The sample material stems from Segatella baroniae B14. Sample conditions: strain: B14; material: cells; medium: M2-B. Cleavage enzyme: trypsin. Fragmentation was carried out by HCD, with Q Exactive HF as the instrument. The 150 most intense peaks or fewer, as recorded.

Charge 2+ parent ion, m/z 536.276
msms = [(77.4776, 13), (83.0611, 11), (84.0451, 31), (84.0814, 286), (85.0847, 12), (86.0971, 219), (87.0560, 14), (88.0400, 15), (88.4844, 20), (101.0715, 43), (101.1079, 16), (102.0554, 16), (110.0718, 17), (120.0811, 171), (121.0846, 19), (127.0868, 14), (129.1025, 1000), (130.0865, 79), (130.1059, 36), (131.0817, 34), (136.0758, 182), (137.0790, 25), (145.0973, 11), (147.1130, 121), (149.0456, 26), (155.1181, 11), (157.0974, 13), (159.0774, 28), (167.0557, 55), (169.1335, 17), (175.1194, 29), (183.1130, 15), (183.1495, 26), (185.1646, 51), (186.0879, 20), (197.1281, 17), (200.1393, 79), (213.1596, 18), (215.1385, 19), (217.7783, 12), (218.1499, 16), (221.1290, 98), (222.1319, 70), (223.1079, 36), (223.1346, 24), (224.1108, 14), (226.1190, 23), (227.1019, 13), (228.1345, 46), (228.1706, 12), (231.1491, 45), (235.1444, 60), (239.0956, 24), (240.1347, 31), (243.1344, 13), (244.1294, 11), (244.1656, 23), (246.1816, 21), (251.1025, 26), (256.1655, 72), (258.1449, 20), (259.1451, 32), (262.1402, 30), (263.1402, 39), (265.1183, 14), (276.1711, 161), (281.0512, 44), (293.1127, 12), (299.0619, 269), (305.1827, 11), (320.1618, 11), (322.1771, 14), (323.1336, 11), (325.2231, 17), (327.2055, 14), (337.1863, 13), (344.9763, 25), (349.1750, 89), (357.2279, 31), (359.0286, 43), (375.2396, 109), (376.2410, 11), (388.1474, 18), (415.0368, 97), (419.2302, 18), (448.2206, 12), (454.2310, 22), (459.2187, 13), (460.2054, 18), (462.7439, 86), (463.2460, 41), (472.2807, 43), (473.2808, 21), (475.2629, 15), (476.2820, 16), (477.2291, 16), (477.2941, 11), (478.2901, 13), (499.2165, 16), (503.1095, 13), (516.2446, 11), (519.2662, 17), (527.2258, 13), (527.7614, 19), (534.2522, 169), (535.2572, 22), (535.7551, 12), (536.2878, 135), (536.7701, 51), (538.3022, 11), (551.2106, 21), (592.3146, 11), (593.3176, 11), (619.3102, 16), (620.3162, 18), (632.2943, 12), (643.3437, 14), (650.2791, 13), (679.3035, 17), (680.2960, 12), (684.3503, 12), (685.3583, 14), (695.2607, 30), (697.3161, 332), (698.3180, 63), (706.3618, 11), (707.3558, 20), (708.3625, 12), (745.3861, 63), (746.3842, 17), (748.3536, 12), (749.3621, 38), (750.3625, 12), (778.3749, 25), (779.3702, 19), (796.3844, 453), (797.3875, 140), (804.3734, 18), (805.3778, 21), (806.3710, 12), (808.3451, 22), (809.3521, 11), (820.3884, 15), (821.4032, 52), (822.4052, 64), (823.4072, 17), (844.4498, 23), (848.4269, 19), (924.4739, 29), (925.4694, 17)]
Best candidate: FKVYGQSDK, 0.99
PTMs: none
Molecular formula: C49H74N12O15
Intensity explained: 56%
Backbone bonds with an ion: 8 of 8
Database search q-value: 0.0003
Order taken from the database: none
Peak annotations:
129.10,y1-H2O
796.38,y7
697.32,y6
84.08,imm. K-NH3
136.08,imm. Y
120.08,imm. F
534.25,y5
276.17,b2
797.39,y7+i
147.11,y1
375.24,b3
349.18,y3
462.74,y8^2
130.09,y1-NH3
698.32,y6+i
101.07,imm. Q
463.25,y8^2+i
130.11,y1-H2O+i
259.15,b2-NH3
84.05,imm. Q-NH3
357.23,b3-H2O
262.14,y2
924.47,y8
778.37,y7-H2O
137.08,imm. Y+i
454.23,y8-NH3^2
535.26,y5+i
527.76,parent-NH3^2
121.08,imm. F+i
460.21,y4-NH3
388.15,int GQSD
925.47,y8+i
679.30,y6-H2O
477.23,y4
101.11,imm. K
88.04,imm. D
459.22,y4-H2O
85.08,imm. K-NH3+i
448.22,int VYGQ
680.30,y6-NH3
516.24,y5-H2O
376.24,b3+i
320.16,int VYG
244.13,y2-H2O
706.36,b6-NH3
538.30,b4